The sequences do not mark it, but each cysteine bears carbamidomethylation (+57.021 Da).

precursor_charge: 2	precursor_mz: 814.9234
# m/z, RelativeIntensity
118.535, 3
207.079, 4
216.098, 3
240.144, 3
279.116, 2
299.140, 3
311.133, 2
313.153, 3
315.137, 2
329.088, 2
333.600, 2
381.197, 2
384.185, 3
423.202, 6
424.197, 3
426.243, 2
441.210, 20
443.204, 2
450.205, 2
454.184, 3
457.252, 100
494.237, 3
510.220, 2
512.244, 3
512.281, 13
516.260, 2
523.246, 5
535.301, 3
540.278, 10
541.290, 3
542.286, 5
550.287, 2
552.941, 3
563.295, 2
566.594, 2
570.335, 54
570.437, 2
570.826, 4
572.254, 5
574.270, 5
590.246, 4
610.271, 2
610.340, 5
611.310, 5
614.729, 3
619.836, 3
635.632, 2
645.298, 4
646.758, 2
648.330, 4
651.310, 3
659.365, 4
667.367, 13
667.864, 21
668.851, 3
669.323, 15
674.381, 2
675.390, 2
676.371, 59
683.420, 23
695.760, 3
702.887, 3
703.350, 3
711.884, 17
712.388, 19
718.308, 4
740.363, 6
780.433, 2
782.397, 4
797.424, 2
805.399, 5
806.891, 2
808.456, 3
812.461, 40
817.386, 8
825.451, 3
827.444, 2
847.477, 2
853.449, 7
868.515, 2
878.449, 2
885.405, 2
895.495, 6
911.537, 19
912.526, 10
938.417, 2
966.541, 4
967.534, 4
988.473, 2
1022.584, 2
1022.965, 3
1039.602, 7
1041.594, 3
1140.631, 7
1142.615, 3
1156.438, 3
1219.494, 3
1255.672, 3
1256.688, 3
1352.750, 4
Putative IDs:
1) (carb)-YAPNTQVEILPQGR (confidence 90%)
Error: +0.3 ppm
Share of listed intensity explained: 65%
Cleavages seen: 9 of 13
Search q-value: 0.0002
Residues the ladder does not order: P3-N4, P11-R14
Ions assigned: 457.252 is y4 | 570.335 is y5 | 683.420 is y6 | 812.461 is y7 | 911.537 is y8 | 1039.602 is y9 | 1140.631 is y10 | 570.826 is y10^2 | 676.371 is y12^2 | 711.884 is y13^2 | 207.079 is b1 | 590.246 is b5 | 718.308 is b6 | 817.386 is b7 | 667.367 is y12-H2O^2 | 667.864 is y12-NH3^2 | 702.887 is y13-H2O^2 | 572.254 is b5-H2O | 216.098 is NT internal | 313.153 is PNT internal | 384.185 is APNT internal | 441.210 is PNTQ internal | 540.278 is PNTQV internal | 669.323 is PNTQVE internal | 712.388 is y13^2+i

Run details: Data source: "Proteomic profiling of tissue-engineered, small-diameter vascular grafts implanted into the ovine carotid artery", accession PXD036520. Organism: Ovis aries. Proteolysis was carried out with trypsin. Instrument: timsTOF Pro.